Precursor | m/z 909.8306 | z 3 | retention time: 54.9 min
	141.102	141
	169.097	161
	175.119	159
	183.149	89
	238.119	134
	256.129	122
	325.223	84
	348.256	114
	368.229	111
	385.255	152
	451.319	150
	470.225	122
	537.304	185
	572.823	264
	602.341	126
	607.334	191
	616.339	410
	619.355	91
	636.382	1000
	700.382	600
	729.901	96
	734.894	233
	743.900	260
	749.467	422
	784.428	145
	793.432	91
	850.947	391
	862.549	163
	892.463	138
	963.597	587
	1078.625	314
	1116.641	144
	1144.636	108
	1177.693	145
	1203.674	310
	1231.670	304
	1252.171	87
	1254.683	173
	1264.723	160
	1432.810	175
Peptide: [TMTpro]-ARPAAQSSASPASVDTLLPAM[Oxidation]PLR
Certainty: 0.90
Modified residues: a TMTpro tag on the N-terminus and oxidation on M21 | Formula: C111[13C]7H200N32[15N]2O37S | Intensity explained: 90% | Bond coverage: 9 of 23 | From protein: Centrosomal protein 170B (Cep170b, D4A1G8) | Position in protein: 1525-1548 | Protein's organism: Rattus norvegicus | Observed mass: 2726.470 Da | Residues the ladder does not order: A1-S8, P11-S13, T16-L18, P19-M21, P22-L23
Fragment ions: internal-PA-28 at 141.102; internal-PA at 169.097; y1 at 175.119; internal-ASP-18 at 238.119; internal-ASP at 256.129; a1 at 348.256; y3-17 at 368.229; y3 at 385.255; internal-PASVD at 470.225; b8^2 at 537.304; b9^2 at 572.823; b10-18^2 at 607.334; b10^2 at 616.339; y6-64 at 636.382; y6 at 700.382; b13-18^2 at 734.894; b13^2 at 743.900; y7-64 at 749.467; b14-18^2 at 784.428; b14^2 at 793.432; b15^2 at 850.947; y8-64 at 862.549; b16-18^2 at 892.463; y9-64 at 963.597; y10-64 at 1078.625; a9 at 1116.641; b9 at 1144.636; y11-64 at 1177.693; a10 at 1203.674; b10 at 1231.670; y12-64 at 1264.723; y14-64 at 1432.810

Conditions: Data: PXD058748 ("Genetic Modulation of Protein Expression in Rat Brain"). Material from Rattus norvegicus was analysed. Sample conditions: material: whole brain. The digestion used trypsin. Spectra were acquired by HCD fragmentation; the instrument was Orbitrap Fusion.